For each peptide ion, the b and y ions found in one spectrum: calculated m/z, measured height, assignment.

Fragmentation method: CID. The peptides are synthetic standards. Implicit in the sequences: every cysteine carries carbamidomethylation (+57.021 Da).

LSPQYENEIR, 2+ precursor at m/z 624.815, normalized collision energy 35
MZ 524.757 ab 100 ann y8(2+)
MZ 568.273 ab 3 ann y9(2+)
MZ 660.331 ab 2 ann y5
MZ 823.394 ab 3 ann y6
MZ 1048.506 ab 3 ann y8

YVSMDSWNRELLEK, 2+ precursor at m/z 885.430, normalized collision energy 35
MZ 263.139 ab 6 ann b2
MZ 276.155 ab 9 ann y2
MZ 350.171 ab 8 ann b3
MZ 389.239 ab 19 ann y3
MZ 481.212 ab 1 ann b4
MZ 502.324 ab 20 ann y4
MZ 544.298 ab 4 ann y8(2+)
MZ 570.251 ab 2 ann b9(2+)
MZ 587.814 ab 36 ann y9(2+)
MZ 596.238 ab 17 ann b5
MZ 631.366 ab 9 ann y5
MZ 634.772 ab 10 ann b10(2+)
MZ 645.328 ab 7 ann y10(2+)
MZ 683.271 ab 3 ann b6
MZ 691.314 ab 7 ann b11(2+)
MZ 710.848 ab 14 ann y11(2+)
MZ 747.856 ab 5 ann b12(2+)
MZ 754.364 ab 97 ann y12(2+)
MZ 787.467 ab 14 ann y6
MZ 803.898 ab 12 ann y13(2+)
MZ 812.377 ab 9 ann b13(2+)
MZ 869.350 ab 4 ann b7
MZ 901.510 ab 19 ann y7
MZ 983.393 ab 2 ann b8
MZ 1087.589 ab 17 ann y8
MZ 1139.494 ab 16 ann b9
MZ 1174.621 ab 100 ann y9
MZ 1268.536 ab 39 ann b10
MZ 1289.648 ab 22 ann y10
MZ 1381.620 ab 59 ann b11
MZ 1420.689 ab 8 ann y11
MZ 1494.705 ab 78 ann b12
MZ 1507.721 ab 27 ann y12
MZ 1606.789 ab 3 ann y13
MZ 1623.747 ab 53 ann b13

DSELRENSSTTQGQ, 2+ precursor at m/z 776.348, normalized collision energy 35
MZ 332.156 ab 22 ann y3
MZ 433.204 ab 43 ann y4
MZ 445.193 ab 13 ann b4
MZ 534.252 ab 39 ann y5
MZ 554.255 ab 4 ann y10(2+)
MZ 560.249 ab 9 ann b10(2+)
MZ 601.294 ab 57 ann b5
MZ 610.773 ab 22 ann b11(2+)
MZ 621.284 ab 39 ann y6
MZ 675.318 ab 83 ann y12(2+)
MZ 703.313 ab 74 ann b13(2+)
MZ 708.316 ab 52 ann y7
MZ 718.834 ab 70 ann y13(2+)
MZ 730.337 ab 39 ann b6
MZ 822.359 ab 22 ann y8
MZ 844.380 ab 65 ann b7
MZ 931.412 ab 74 ann b8
MZ 951.401 ab 26 ann y9
MZ 1018.444 ab 83 ann b9
MZ 1107.503 ab 22 ann y10
MZ 1119.491 ab 100 ann b10
MZ 1220.587 ab 61 ann y11
MZ 1348.598 ab 78 ann b12
MZ 1349.629 ab 39 ann y12
MZ 1405.619 ab 39 ann b13

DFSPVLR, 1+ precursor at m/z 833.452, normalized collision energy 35
MZ 484.324 ab 4 ann y4
MZ 546.256 ab 2 ann b5
MZ 571.356 ab 2 ann y5
MZ 659.340 ab 2 ann b6
MZ 718.425 ab 100 ann y6